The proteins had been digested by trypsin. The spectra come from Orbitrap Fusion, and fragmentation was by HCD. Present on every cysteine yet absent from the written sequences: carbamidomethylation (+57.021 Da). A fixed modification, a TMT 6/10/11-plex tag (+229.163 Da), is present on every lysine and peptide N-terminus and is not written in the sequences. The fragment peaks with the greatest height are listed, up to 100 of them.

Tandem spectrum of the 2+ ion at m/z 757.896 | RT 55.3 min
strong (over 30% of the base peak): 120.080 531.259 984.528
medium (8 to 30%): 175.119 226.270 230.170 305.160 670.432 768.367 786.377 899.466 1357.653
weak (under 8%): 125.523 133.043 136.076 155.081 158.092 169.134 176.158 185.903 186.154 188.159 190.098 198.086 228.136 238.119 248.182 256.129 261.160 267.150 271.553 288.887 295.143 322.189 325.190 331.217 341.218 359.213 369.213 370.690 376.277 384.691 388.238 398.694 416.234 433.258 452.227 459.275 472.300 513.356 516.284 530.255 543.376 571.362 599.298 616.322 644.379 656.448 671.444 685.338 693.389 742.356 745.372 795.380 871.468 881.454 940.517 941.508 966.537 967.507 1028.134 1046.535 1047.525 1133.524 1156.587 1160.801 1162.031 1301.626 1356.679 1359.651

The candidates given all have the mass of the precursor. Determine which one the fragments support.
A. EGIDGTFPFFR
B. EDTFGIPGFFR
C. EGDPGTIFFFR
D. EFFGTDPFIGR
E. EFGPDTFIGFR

Option C.

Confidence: 0.99
Identified fragments: 120.08 imm F, 155.08 internal-PG, 158.09 y1-NH3, 175.12 y1, 230.17 whole tag, 238.12 internal-PGT-H2O, 256.13 internal-PGT, 261.16 internal-IF, 267.15 internal-FF-CO, 295.14 internal-FF, 305.16 y2-NH3, 322.19 y2, 331.22 a1, 359.21 b1, 369.21 internal-PGTI, 388.24 a2, 416.23 b2, 452.23 y3-NH3, 516.28 internal-PGTIF, 531.26 b3, 599.30 y4-NH3, 616.32 y4, 685.34 b5, 768.37 b6-H2O, 786.38 b6, 871.47 a7, 881.45 b7-H2O, 899.47 b7, 967.51 y8-NH3, 984.53 y8, 1046.54 b8, 1156.59 y10